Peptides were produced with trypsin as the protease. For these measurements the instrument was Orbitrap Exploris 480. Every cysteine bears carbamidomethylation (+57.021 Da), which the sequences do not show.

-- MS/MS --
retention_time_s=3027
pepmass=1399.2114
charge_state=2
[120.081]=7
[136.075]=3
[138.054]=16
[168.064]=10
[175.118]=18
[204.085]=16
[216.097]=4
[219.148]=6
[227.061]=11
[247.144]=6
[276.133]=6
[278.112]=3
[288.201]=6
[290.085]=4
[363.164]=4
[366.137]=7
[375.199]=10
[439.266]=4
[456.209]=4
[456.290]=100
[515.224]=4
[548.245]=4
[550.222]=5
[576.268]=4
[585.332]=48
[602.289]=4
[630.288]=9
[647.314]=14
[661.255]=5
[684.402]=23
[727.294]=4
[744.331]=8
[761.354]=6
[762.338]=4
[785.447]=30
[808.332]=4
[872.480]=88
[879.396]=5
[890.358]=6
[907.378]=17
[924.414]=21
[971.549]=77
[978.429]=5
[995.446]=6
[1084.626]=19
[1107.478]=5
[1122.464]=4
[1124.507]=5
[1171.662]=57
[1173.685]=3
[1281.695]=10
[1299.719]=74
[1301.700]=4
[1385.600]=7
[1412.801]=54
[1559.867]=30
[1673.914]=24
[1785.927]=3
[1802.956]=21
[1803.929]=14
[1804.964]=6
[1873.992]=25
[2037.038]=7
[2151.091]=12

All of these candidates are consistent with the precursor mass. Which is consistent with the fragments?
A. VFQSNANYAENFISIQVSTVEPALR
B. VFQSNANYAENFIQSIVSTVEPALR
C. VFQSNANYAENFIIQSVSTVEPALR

It's B: VFQSNANYAENFIQSIVSTVEPALR. Totals of matched b and y ions: 25 for A, 27 for B and 25 for C.

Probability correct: 0.99
What each peak is:
imm F	120.081
imm Y	136.075
y1	175.118
internal QS	216.097
a2	219.148
b2	247.144
internal FQ	276.133
internal NY	278.112
y2	288.201
internal FQS	363.164
b3	375.199
y4-NH3	439.266
y4	456.290
b5	576.268
y5	585.332
b6-NH3	630.288
b6	647.314
y6	684.402
b7-NH3	744.331
b7	761.354
y7	785.447
y8	872.480
b8-NH3	907.378
b8	924.414
y9	971.549
b9-NH3	978.429
b9	995.446
y10	1084.626
b10-NH3	1107.478
b10	1124.507
y11	1171.662
y12-H2O	1281.695
y12	1299.719
b12	1385.600
y13	1412.801
y14	1559.867
y15	1673.914
y16-NH3	1785.927
y16	1802.956
y17	1873.992
y18	2037.038
y19	2151.091